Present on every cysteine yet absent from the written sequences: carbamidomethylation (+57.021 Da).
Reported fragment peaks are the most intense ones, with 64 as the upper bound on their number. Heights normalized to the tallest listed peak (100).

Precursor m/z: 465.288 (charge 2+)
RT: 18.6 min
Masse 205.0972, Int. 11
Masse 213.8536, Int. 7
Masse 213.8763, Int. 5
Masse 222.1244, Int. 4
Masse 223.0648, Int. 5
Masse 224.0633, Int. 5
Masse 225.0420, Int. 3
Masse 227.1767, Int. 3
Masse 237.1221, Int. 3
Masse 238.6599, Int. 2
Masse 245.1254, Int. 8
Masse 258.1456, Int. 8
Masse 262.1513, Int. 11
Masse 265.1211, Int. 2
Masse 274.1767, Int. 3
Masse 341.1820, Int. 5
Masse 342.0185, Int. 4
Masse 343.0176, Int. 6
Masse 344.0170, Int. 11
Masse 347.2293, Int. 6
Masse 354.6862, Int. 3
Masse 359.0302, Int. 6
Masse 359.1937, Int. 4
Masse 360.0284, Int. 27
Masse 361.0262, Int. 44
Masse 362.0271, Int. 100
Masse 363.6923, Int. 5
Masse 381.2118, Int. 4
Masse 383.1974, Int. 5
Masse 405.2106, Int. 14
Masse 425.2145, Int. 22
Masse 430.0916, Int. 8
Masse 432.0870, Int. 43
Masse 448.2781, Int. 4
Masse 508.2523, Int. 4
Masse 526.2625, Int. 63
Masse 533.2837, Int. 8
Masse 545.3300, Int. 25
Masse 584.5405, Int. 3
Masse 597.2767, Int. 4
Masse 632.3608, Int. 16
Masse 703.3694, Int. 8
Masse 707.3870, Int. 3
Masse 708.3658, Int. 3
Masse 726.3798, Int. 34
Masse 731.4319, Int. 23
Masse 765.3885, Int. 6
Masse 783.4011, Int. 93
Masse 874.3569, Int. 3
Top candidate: VVVSPTK(+72.02)K
Est. probability: 35%
Competing matches: VVVSPTKK(+72.02) (5%)
The site of the modification is ambiguous.
Neutral mass: 928.561 Da
Fragment ions (best match):
- 347.2293: y2
- 448.2781: y3
- 545.3300: y4
- 632.3608: y5
- 731.4319: y6

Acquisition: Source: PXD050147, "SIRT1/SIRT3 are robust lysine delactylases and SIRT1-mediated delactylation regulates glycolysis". The analysed material came from Homo sapiens. HepG2 cell lysates were digested in solution with trypsin. Peptides were enriched with pan anti-Kla or pan anti-Kac antibody beads in NETN buffer, eluted with 0.1% TFA, and analysed label-free on a Q Exactive HF. Sample conditions: strain: HepG2; material: cells; health: hepatoblastoma; genotype: SIRT1 knockout; extract: lysine lactylation peptide enrichment (pan anti-Kla). Proteins were subjected to digestion with trypsin. Instrument: Q Exactive HF, HCD.